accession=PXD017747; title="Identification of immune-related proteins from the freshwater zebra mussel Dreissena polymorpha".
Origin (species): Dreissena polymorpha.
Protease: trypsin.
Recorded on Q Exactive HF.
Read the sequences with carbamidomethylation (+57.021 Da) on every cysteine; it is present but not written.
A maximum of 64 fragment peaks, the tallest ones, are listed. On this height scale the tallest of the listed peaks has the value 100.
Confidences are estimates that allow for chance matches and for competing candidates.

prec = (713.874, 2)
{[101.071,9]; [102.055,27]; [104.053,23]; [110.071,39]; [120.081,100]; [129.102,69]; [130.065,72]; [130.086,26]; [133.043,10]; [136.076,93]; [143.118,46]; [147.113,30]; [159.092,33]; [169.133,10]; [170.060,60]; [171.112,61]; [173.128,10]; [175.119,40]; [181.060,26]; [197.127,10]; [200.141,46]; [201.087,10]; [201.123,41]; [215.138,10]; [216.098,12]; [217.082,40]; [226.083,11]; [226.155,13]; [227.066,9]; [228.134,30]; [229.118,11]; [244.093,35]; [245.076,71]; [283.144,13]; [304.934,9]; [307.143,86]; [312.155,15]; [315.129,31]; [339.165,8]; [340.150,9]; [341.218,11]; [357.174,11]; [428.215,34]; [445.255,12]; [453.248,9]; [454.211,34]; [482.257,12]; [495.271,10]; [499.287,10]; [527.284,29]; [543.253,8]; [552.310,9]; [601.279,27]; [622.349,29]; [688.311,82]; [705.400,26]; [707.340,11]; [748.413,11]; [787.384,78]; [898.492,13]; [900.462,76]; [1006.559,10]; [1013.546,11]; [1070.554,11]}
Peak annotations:
  102.055 E immonium
  120.081 F immonium
  129.102 y1-H2O
  130.086 y1-NH3
  133.043 C(cam) immonium
  143.118 a2
  147.113 y1
  171.112 b2
  307.143 y2
  315.129 int. AEN
  339.165 int. ENL-H2O
  341.218 int. NLI
  357.174 int. ENL
  428.215 int. AENL
  454.211 y3
  499.287 a5
  527.284 b5
  601.279 y4
  622.349 b6-H2O
  688.311 y5
  787.384 y6
  900.462 y7
  1013.546 y8
Suggested sequence: VAENLIVSFFCK (confident, 99%)
Modified residues: only the fixed ones | Calculated mass: 1425.7326 Da | Matched intensity: 49% | Bonds covered: 9 of 11 | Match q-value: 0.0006 | From protein: Ig-like domain-containing protein (DPMN_105114, A0A9D4HGE5) | Residues: 33-44 | Protein's organism: Dreissena polymorpha | Measured neutral mass: 1425.733 Da | Order taken from the database: V1-A2, E3-N4